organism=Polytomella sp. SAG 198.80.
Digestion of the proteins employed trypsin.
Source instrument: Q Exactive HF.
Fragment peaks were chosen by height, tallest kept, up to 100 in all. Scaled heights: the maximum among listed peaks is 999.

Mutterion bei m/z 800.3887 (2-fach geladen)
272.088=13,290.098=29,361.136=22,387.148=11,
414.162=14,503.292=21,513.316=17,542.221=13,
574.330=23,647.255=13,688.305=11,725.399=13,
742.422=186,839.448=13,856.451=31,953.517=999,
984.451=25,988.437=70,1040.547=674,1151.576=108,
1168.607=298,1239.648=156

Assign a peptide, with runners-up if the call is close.
SSDAAQSPNPAAASGIR, almost certain

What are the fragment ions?
953.517	y10
1040.547	y11
1168.607	y12
742.422	y8
1239.648	y13
1151.576	y12-NH3
290.098	b3
574.330	y6
361.136	b4
503.292	y5
414.162	b5-H2O
272.088	b3-H2O
542.221	b6-H2O
725.399	y8-NH3

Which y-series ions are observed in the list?
y5, y6, y8, y10, y11, y12 and y13.

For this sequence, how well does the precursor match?
The expected m/z is 800.3897, making the error -1.3 ppm.